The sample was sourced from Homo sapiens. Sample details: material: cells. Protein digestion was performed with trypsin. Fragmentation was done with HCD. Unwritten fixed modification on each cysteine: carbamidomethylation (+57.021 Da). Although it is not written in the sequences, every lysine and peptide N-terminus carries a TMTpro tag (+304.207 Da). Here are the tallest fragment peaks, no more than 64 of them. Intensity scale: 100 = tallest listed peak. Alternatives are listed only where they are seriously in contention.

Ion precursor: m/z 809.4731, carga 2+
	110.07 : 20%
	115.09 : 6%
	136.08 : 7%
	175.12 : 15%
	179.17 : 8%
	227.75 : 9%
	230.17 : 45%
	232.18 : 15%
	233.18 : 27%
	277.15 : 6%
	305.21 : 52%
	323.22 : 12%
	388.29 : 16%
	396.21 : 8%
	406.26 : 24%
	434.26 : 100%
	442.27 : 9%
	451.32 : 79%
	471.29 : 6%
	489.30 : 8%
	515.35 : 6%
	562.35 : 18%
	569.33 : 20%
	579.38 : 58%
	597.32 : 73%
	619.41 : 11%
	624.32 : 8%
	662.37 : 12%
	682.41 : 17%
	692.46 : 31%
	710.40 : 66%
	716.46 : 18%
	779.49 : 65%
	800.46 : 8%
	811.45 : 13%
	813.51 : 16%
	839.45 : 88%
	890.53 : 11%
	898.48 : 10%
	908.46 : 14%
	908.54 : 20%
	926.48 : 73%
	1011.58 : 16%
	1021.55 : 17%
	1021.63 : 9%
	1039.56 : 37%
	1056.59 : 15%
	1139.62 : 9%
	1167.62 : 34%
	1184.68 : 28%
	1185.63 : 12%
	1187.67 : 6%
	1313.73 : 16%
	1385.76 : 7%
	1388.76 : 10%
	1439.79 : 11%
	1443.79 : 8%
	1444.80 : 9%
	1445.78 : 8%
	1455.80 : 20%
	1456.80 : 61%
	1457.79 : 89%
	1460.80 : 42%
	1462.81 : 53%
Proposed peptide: EYLESLQK
Probability: 0.99
PTMs: only the fixed ones | Molecular formula: C61[13C]14H122N12[15N]4O22 | Monoisotopic mass: 1616.9271 Da | Intensity explained: 59% | From protein: Cell division cycle-associated 7-like protein (CDCA7L, Q96GN5) | Residues: 441-448 | Order not fixed by the main ion series: none
Peak identities: 136.08 is immonium Y, 277.15 is int(YL), 305.21 is tag ion, 406.26 is a1+, 434.26 is b1+, 451.32 is y1+, 562.35 is y2-NH3+, 569.33 is a2+, 579.38 is y2+, 597.32 is b2+, 682.41 is a3+, 692.46 is y3+, 710.40 is b3+, 779.49 is y4+, 800.46 is precursor-H2O++, 811.45 is a4+, 839.45 is b4+, 890.53 is y5-H2O+, 898.48 is a5+, 908.54 is y5+, 926.48 is b5+, 1021.55 is b6-H2O+, 1021.63 is y6+, 1039.56 is b6+, 1139.62 is a7+, 1167.62 is b7+, 1184.68 is y7+